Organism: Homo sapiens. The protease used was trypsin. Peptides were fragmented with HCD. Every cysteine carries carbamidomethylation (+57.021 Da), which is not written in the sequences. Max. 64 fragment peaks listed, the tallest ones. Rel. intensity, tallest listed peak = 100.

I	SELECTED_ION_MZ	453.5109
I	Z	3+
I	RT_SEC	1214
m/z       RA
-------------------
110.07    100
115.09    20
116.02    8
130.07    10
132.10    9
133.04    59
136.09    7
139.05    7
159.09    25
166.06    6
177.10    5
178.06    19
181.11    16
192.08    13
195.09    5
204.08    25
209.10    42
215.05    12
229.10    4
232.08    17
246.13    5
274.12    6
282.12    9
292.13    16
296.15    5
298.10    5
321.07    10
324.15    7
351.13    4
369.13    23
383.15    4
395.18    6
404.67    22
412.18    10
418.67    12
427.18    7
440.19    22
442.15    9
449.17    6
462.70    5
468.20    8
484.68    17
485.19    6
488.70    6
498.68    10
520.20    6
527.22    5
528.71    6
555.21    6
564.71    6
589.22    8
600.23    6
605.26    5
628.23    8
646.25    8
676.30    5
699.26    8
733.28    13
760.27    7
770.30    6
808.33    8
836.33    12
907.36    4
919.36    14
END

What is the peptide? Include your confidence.
1. ACAHWSGHCCL (prob. 99%)

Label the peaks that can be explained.
110.07 → immonium H
132.10 → y(1)
133.04 → immonium C(cam)
159.09 → immonium W
204.08 → a(2)
232.08 → b(2)
274.12 → y(2)-18
282.12 → internal-SGH
292.13 → y(2)
369.13 → internal-CAH
395.18 → internal-AHW
442.15 → internal-SGHC
468.20 → internal-HWSG
528.71 → y(8)^2
555.21 → y(9)-18^2
589.22 → y(4)
646.25 → y(5)
733.28 → y(6)
770.30 → b(7)
907.36 → b(8)
919.36 → y(7)